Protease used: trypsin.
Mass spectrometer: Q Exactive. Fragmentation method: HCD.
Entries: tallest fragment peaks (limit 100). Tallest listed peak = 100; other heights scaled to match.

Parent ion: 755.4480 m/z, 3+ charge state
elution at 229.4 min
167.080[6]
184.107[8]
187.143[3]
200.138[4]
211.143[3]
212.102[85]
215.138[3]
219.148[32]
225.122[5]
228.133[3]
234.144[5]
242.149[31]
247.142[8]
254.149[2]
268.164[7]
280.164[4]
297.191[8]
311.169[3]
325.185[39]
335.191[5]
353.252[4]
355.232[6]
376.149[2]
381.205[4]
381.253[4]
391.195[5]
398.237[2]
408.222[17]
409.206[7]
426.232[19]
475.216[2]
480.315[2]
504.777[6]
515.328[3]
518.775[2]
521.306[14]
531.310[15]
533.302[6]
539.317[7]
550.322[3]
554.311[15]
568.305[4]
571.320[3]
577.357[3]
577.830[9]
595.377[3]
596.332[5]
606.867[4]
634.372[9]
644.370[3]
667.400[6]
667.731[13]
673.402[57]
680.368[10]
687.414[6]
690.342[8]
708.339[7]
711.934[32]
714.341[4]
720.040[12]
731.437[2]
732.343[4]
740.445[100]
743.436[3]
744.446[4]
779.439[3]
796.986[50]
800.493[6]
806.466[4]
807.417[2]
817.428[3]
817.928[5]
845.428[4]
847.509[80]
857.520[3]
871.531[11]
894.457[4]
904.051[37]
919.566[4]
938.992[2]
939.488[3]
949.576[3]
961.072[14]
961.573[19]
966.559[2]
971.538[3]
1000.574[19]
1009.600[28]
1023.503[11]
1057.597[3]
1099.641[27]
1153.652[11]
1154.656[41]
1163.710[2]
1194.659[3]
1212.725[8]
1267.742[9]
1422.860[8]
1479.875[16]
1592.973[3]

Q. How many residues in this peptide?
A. The peptide is 21 residues long.

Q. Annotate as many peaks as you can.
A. internal PN-CO 184.107, internal IT-CO 187.143, internal NI-CO 200.138, internal PL 211.143, internal PN 212.102, internal IT 215.138, a2 219.148, internal NI 228.133, y2 234.144, b2 247.142, internal IGP 268.164, internal VPN 311.169, internal PNI 325.185, y3 335.191, internal PNIT 426.232, y5 531.310, internal PNITI 539.317, y10++ 550.322, b5 571.320, y11++ 606.867, y19+++ 673.402, y6 687.414, y13++ 711.934, y14-H2O++ 731.437, y14++ 740.445, y15++ 796.986, y7 800.493, y16++ 847.509, y8 871.531, y17++ 904.051, y18++ 961.072, y18++ isotope 961.573, y9 1000.574, y19++ 1009.600, y10 1099.641, y11 1212.725, y13 1422.860, y14 1479.875, y15 1592.973

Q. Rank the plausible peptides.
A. FVPNITIGPLIVEALRPVTSK
Probability correct: 0.99
Other candidates: none